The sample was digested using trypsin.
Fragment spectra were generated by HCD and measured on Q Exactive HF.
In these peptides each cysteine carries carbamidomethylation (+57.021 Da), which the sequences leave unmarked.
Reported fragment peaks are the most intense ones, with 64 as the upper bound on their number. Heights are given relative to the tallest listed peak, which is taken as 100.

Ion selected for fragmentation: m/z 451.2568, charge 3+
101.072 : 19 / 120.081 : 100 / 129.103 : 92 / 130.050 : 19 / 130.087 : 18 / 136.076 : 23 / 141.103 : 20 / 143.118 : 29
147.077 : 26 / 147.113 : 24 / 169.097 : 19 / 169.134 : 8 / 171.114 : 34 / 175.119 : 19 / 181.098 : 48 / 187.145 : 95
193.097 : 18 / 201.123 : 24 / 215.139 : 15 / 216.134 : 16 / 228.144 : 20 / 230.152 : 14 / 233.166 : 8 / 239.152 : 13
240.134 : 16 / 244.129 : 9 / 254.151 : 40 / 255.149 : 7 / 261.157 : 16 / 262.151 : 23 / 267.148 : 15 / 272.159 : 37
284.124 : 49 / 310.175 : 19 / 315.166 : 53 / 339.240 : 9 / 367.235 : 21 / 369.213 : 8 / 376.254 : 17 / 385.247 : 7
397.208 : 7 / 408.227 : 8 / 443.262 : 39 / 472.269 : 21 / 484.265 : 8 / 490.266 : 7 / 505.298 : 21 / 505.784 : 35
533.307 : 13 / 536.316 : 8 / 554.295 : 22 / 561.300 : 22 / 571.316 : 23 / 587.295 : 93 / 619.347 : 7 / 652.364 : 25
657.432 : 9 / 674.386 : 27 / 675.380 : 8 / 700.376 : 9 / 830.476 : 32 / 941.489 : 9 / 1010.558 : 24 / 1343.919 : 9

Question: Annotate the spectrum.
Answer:
315.166  y3
284.124  int PAD
254.151  b3-H2O
443.262  y4
272.159  b3
171.114  b2
143.118  a2
147.077  y1
571.316  y5
554.295  y5-NH3
367.235  b4-H2O
130.050  y1-NH3
101.072  immonium Q
484.265  y9++
397.208  int LPAD
385.247  b4

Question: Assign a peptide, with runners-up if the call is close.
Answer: VATLPADLQKPAQ, 99%

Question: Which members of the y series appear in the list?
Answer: y1, y3, y4, y5 and y9.

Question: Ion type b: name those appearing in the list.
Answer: b2, b3 and b4.

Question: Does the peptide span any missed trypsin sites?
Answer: None were missed.